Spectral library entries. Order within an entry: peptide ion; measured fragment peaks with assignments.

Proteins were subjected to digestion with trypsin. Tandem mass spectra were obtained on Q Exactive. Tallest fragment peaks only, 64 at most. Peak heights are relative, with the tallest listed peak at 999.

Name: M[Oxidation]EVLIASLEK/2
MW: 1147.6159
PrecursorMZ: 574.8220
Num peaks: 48
84.046 41 imm(E-H2O)
84.082 45 imm(K-NH3)
86.098 375 imm(L/I)
101.072 26
110.073 24
111.243 20
120.082 77
129.103 75 y(1)-H2O
130.087 77 y(1)-NH3
136.077 121
147.114 67 y(1)
149.024 999
169.135 44
173.130 32
175.120 29
187.143 30
189.898 21
197.131 39
199.182 36
201.124 31
205.087 176
209.235 24
210.026 28
213.161 45
227.178 29
233.129 25
235.145 52
249.092 60 a(2)
258.147 57 y(2)-H2O
259.077 37 b(2)-H2O
263.143 26
276.158 40 y(2)
277.087 93 b(2)
279.160 54
310.975 21
312.157 41 b(3)-CH4SO
348.162 27 a(3)
376.156 93 b(3)
403.102 24
464.253 26
476.267 28
485.311 49
490.976 24
542.822 35 prec-CH4SO++
547.310 85 y(5)
660.397 58 y(6)
773.477 95 y(7)
887.521 35
Confidence: secure

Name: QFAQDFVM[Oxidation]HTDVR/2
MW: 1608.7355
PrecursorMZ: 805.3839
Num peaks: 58
116.644 25
120.082 94 imm(F)
129.103 44
130.087 35
133.269 31
135.592 28
136.077 48
149.474 35
175.120 175 y(1)
194.339 37
197.697 42
200.104 80 int AQ
203.119 55
230.130 120
231.113 173
239.151 47
244.094 53 int QD
248.141 203 a(2)
258.125 52 b(2)-H2O
259.107 62 b(2)-NH3
270.509 43
274.189 999 y(2)
276.135 165 b(2)
298.106 53
302.151 46
315.131 112 int AQD
329.162 71 b(3)-H2O
330.146 147 b(3)-NH3
347.173 132 b(3)
387.306 44
389.217 104 y(3)
490.263 134 y(4)
527.285 61
556.211 59
572.252 92 b(5)-H2O
573.237 236 b(5)-NH3
627.322 155 y(5)
635.809 66
710.359 234 y(6)-CH4SO
720.313 58
756.359 66
764.372 164
774.363 173 y(6)
796.378 98 prec-H2O++
796.868 85 prec-NH3++
809.427 135 y(7)-CH4SO
818.380 69 b(7)-H2O
873.428 83 y(7)
956.499 160 y(8)-CH4SO
1020.495 99 y(8)
1050.506 210
1071.527 190 y(9)-CH4SO
1135.529 90 y(9)
1203.596 73
1255.555 82
1263.587 74 y(10)
1270.626 215 y(11)-CH4SO
1271.600 71
Confidence: secure